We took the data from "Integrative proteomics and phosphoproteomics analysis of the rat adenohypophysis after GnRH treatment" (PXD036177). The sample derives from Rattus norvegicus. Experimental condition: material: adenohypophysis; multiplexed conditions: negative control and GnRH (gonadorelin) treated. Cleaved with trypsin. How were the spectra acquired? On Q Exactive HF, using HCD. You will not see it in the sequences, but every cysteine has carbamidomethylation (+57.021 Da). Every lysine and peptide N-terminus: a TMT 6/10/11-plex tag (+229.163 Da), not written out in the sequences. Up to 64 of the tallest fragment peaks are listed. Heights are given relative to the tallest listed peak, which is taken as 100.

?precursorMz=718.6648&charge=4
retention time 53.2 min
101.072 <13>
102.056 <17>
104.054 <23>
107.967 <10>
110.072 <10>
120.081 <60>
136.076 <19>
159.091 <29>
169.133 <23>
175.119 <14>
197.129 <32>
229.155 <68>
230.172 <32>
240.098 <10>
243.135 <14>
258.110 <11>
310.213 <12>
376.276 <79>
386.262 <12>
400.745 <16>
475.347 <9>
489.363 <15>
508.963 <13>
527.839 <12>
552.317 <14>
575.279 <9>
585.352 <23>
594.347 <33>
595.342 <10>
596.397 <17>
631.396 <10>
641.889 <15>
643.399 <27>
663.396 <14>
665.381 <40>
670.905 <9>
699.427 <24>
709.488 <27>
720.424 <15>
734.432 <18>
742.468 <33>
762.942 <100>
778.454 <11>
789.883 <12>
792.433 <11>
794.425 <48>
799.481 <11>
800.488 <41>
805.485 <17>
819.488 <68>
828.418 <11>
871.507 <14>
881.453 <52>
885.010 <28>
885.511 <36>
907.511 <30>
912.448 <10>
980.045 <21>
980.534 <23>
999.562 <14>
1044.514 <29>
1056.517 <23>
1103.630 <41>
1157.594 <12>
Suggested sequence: AKPALDDLGQGLMPVLEAW[Dioxidation]K, probable, 90%
Modifications: dioxidation on W19
Chemical formula: C122[13C]12H218N27[15N]3O36S
Theoretical neutral mass: 2870.6184 Da
Error: +4.1 ppm
Backbone bonds with an ion: 12 of 19
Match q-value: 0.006
From protein: Apolipoprotein A-I (Apoa1, P04639)
Species: Rattus norvegicus
Neutral mass: 2870.630 Da
Order not fixed by the main ion series: A1-D6, G9-Q10, P14-V15
Peak annotations:
mz,ion
376.276,y1
594.347,y2
665.381,y3
794.425,y4
907.511,y5
1103.630,y7
552.317,y7++
527.839,b6++
585.352,b7++
641.889,b8++
734.432,b10++
762.942,b11++
819.488,b12++
885.010,b13++
310.213,int. PVL
101.072,Q immonium
102.056,E immonium
104.054,M immonium
159.091,W immonium
230.172,cleaved tag
885.511,b13++ M+1